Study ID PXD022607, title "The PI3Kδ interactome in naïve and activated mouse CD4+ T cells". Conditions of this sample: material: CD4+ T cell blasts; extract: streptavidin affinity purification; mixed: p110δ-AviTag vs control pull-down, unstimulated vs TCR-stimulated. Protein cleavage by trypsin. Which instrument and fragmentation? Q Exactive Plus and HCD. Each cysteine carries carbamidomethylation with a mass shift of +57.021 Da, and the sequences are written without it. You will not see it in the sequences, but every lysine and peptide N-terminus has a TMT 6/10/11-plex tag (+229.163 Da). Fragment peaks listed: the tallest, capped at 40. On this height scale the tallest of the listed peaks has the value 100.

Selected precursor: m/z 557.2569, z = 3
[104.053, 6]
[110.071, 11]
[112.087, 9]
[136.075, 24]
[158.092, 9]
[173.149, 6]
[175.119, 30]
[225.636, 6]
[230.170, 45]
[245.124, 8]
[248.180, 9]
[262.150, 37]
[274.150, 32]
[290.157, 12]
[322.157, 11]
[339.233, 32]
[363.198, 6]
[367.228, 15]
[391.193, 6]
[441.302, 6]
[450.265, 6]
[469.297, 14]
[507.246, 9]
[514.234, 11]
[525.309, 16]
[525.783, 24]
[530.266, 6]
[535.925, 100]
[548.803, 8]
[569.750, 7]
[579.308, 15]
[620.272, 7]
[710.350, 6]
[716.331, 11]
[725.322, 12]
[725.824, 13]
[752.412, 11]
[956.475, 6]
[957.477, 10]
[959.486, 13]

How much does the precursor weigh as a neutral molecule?
Take the m/z, subtract 1.00728, multiply what remains by 3, and you get 1668.749 Da.

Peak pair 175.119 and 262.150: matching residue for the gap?
The gap is 87.031, which matches serine (S), residue mass 87.032.

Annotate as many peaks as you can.
immonium M 104.053
immonium H 110.071
immonium R-NH3 112.087
immonium Y 136.075
y1-NH3 158.092
y1 175.119
cleaved tag 230.170
y2-NH3 245.124
y2 262.150
y4²⁺ 274.150
b3²⁺ 322.157
a1 339.233
b1 367.228
y3 391.193
b2-CH4SO 450.265
y8²⁺ 514.234
y4-NH3 530.266
precursor-CH4SO³⁺ 535.925
y9-H2O²⁺ 569.750
b3-CH4SO 579.308
b4-CH4SO 710.350
y6-NH3 716.331

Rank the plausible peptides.
HM(+15.99)EMYADRESR [0.98]

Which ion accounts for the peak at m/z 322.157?
It is b3²⁺ at m/z 322.157: the first 3 residues (HME), charge 2+.

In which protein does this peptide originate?
Acetyl-CoA carboxylase 1 (Acaca, Q5SWU9), residues 2103 to 2113.

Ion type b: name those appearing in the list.
b1 and b3.

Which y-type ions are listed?
y1, y2, y3, y4 and y8.